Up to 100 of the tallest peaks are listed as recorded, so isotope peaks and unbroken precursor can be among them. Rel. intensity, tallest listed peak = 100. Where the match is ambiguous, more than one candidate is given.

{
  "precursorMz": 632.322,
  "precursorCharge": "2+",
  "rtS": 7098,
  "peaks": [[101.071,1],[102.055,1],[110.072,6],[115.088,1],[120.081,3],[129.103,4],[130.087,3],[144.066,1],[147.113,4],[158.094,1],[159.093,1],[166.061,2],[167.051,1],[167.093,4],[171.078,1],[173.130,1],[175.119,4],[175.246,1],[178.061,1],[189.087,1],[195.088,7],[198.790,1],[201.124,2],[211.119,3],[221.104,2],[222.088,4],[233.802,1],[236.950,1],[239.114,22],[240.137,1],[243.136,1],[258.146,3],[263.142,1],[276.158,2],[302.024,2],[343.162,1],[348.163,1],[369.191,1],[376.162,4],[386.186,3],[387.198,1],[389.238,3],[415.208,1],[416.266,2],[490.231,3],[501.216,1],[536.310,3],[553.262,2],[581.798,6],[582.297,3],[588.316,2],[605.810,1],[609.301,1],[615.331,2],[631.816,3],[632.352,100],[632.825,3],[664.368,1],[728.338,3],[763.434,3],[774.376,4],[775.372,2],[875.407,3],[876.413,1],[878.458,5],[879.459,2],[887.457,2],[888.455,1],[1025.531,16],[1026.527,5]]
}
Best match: THFDVQFLEK
Probability correct: 0.99
Other possibilities: none
PTMs: none
Chemical formula: C59H86N14O17
Theoretical neutral mass: 1262.6295 Da
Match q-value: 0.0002
Protein match: Myomesin-2 (MYOM2, P54296)
Residues: 274-283
Species: Homo sapiens
Measured neutral mass: 1262.629 Da
Termini: one end was not made by the enzyme
Residues whose order the peaks leave open: none
Ion assignments:
imm. Q	101.071
imm. E	102.055
imm. H	110.072
imm. F	120.081
y1-H2O	129.103
y1-NH3	130.087
y1	147.113
a2	211.119
b2-H2O	221.104
b2	239.114
LE internal	243.136
y2-H2O	258.146
y2	276.158
DVQ internal	343.162
b3	386.186
y3	389.238
FDVQ internal	490.231
b4	501.216
y4	536.310
y9++	581.798
y9++ isotope	582.297
y5	664.368
b6	728.338
y6	763.434
b7	875.407
b7 isotope	876.413
y7	878.458
y7 isotope	879.459
y8	1025.531
y8 isotope	1026.527

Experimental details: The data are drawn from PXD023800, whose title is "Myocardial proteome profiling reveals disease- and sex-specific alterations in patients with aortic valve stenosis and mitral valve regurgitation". Sampled organism(s): Homo sapiens. Sample details: run type: pooled QC; method: Q Exactive HF-X, label-free data-dependent acquisition, unfractionated. Protease: trypsin. Peptides were fragmented with HCD.